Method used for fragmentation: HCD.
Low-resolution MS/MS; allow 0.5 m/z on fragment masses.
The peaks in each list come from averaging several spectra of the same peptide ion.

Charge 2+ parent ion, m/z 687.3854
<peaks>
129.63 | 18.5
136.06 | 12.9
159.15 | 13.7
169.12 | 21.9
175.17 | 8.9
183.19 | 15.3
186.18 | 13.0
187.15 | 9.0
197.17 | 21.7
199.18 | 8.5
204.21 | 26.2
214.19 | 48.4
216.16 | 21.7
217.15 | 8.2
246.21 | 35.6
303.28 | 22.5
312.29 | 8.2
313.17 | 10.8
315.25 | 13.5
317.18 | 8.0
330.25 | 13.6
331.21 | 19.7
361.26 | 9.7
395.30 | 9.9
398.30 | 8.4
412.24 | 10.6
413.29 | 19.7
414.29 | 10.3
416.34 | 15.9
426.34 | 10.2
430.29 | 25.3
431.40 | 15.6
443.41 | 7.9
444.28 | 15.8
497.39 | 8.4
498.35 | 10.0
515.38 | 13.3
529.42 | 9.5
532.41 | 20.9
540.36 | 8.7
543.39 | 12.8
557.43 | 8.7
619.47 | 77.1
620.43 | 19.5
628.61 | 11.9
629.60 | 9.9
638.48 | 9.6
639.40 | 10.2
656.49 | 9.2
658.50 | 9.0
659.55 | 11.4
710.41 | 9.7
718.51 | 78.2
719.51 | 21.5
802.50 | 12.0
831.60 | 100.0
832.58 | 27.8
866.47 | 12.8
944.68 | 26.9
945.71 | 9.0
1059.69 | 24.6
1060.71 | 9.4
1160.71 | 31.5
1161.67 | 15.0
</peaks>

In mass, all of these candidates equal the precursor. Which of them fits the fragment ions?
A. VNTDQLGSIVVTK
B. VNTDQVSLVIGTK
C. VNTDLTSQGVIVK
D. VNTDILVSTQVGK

D fits best.

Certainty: secure
Peak annotations: y8 at 831.60; y7 at 718.51; y6 at 619.47; b2 at 214.19; y11 at 1160.71; y8 13C at 832.58; y9 at 944.68; y2 at 204.21; b4 at 430.29; y10 at 1059.69; y3 at 303.28; b2-17 at 197.17; y7 13C at 719.51; y5 at 532.41; b4-17 or y4-18 at 413.29; y6 13C at 620.43; y8^2 at 416.34; y11 13C at 1161.67; b3 at 315.25; a5 or y5-17 at 515.38; a2 or y2-18 at 186.18; b5 at 543.39; b4-18 at 412.24; b6-17 at 639.40; b6-18 at 638.48; y10 13C at 1060.71; b6 at 656.49; y9 13C at 945.71